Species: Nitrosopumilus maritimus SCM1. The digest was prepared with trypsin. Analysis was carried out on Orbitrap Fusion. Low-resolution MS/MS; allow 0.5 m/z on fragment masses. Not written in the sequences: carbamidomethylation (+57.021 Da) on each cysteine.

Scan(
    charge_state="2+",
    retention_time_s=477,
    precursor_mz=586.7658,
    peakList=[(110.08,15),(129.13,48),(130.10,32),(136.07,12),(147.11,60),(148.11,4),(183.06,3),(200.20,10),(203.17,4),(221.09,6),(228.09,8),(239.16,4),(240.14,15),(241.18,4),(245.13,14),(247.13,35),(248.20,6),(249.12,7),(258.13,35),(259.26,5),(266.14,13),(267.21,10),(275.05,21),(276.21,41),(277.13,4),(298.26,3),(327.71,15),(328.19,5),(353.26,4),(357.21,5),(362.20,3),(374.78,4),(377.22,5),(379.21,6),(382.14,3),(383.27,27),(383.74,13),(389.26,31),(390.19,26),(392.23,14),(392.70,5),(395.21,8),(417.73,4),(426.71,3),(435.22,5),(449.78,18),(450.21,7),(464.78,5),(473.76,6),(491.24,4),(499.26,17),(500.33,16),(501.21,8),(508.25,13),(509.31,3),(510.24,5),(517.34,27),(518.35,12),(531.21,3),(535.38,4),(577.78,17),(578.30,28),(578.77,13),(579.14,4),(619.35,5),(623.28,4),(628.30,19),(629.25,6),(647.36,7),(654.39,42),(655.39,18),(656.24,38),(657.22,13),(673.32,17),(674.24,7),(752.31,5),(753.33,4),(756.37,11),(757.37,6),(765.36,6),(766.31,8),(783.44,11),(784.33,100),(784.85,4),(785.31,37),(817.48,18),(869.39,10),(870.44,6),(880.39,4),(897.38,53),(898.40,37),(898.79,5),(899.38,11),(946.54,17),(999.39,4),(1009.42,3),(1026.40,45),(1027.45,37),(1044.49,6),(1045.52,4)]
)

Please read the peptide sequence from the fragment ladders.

The neutral mass calculated from the precursor m/z 586.7658 and charge 2+ is 1171.517 Da.

y ions read from the C-terminal end; the starting point is water plus a proton (19.018):
y1 147.11: +128.09 = K/Q
y2 276.21: +129.10 = E
y3 389.26: +113.05 = L/I
y4 517.34: +128.08 = K/Q
y5 654.39: +137.05 = H
y6 783.44: +129.05 = E
y7 898.40: +114.96 = D
Mass difference, last y ion to MH+: 274.12 = a gap (could be C(+57.02) + N, or H + H, in either order)

b-ion series, N-terminus onward, starting at 1.007 (a proton):
b2 275.05: +274.04 = a gap (could be C(+57.02) + N, or H + H, in either order)
b3 390.19: +115.14 = D
b5 656.24: +266.05 = a gap (could be E + H, in either order)
b6 784.33: +128.09 = K/Q
b7 897.38: +113.05 = L/I
b8 1026.40: +129.02 = E
MH+ less water exceeds the last b ion by 128.11, corresponding to K/Q

Together the steps give [274.04 Da]DEH(K/Q)LE(K/Q), with each open stretch written as its mass. I and L are not distinguished.

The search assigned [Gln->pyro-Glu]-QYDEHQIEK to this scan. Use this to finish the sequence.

[Gln->pyro-Glu]-QY accounts for the 274.04 gap (calc. 274.095).
Total: 1171.515 Da calculated, 1171.517 Da from the precursor.

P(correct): 0.99
Identified fragments:
| m/z | ion |
|---|---|
| 110.08 | immonium H |
| 129.13 | y1-H2O |
| 136.07 | immonium Y |
| 147.11 | y1 |
| 247.13 | a2 |
| 258.13 | b2-NH3 |
| 275.05 | b2 |
| 276.21 | y2 |
| 327.71 | y5++ |
| 362.20 | a3 |
| 389.26 | y3 |
| 390.19 | b3 |
| 392.23 | y6++ |
| 449.78 | y7++ |
| 499.26 | y4-H2O |
| 517.34 | y4 |
| 518.35 | y4 M+1 |
| 577.78 | precursor-H2O++ |
| 654.39 | y5 |
| 655.39 | y5 M+1 |
| 656.24 | b5 |
| 657.22 | b5 M+1 |
| 765.36 | y6-H2O |
| 783.44 | y6 |
| 784.33 | b6 |
| 869.39 | a7 |
| 897.38 | b7 |
| 898.40 | y7 |
| 1009.42 | b8-NH3 |
| 1026.40 | b8 |
| 1027.45 | b8 M+1 |
| 1044.49 | y8-NH3 |
| 1045.52 | y8-NH3 M+1 |